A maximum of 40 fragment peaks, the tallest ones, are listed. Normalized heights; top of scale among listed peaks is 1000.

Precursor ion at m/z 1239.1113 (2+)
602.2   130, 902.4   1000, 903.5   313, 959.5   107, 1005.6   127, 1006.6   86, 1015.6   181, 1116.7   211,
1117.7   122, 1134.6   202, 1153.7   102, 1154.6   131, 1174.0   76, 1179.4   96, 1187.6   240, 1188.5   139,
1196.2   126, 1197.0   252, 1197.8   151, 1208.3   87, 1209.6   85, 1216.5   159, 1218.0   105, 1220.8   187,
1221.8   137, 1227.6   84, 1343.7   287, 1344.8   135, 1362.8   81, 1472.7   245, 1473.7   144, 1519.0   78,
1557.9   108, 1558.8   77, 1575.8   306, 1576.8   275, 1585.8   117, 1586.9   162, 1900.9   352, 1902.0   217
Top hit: [+57.0215]-KDEFPFALEVQTLPQTC[+57.0215]DGPK (prob. 20%); K[+57.0215]DEFPFALEVQTLPQTC[+57.0215]DGPK (prob. 5%)
Localization is not certain.
Precursor neutral mass: 2476.208 Da
Ions assigned (first sequence): {"y8": 902.4, "y17": 1900.9, "y8 iso1": 903.5, "b13": 1575.8, "y12": 1343.7, "b13 iso1": 1576.8, "y13": 1472.7, "y10 or b9-H2O": 1116.7, "b9": 1134.6, "y9": 1015.6, "y13 iso1": 1473.7, "y12 iso1": 1344.8, "b8": 1005.6, "y14": 1585.8, "b13-H2O": 1557.9, "b8 iso1": 1006.6, "y11-NH3": 1227.6}

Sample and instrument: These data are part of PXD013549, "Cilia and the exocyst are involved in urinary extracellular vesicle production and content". The sample derives from Canis lupus familiaris. Sample conditions: strain: MDCK; material: extracellular vesicles from conditioned medium; medium: MEM with 5% exosome-depleted FBS; extract: ultracentrifugation pellet, tryptic digest. Cleaved with trypsin. Mass spectrometer: LTQ Orbitrap Elite. MS2 resolution: low (0.5 m/z tolerance).